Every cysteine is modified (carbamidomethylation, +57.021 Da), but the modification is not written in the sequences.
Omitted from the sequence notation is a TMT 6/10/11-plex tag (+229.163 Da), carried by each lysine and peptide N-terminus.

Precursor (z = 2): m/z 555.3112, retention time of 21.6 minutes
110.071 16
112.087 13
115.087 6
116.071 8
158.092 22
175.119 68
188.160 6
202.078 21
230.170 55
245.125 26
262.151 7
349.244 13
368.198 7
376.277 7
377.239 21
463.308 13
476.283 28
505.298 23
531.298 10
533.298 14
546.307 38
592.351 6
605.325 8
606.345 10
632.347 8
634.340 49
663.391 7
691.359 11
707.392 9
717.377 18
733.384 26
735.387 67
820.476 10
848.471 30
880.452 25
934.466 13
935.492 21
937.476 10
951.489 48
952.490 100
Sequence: FQETLSR (0.99)
Chemical formula: C46[13C]4H81N12[15N]O15
Mass error: -0.1 ppm
Backbone bonds with an ion: 6 of 6
From protein: DUF4153 domain-containing protein (EU348_21595, A0A411DTJ6)
Protein positions: 5-11
Neutral mass: 1108.608 Da
Residues the ladder does not order: none
Fragment matches:
y1+ 175.119
y2+ 262.151
y4+ 476.283
y5+ 605.325
y6+ 733.384
b1+ 377.239
b2+ 505.298
b3+ 634.340
b4+ 735.387
b5+ 848.471
y1-NH3+ 158.092
y2-NH3+ 245.125
b4-H2O+ 717.377
a1+ 349.244
a3+ 606.345
a4+ 707.392
a5+ 820.476
precursor-H2O++ 546.307
imm(R-NH3) 112.087
whole tag 230.170

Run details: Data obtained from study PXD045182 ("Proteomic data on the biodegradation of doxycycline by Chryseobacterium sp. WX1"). The biological source of the sample is Chryseobacterium sp. P567. Conditions of this sample: strain: WX1; material: cells; time: 24 h; medium: doxycycline degradation medium. The protein sample was treated with trypsin for digestion. The spectra come from Orbitrap Exploris 480, and fragmentation was by HCD.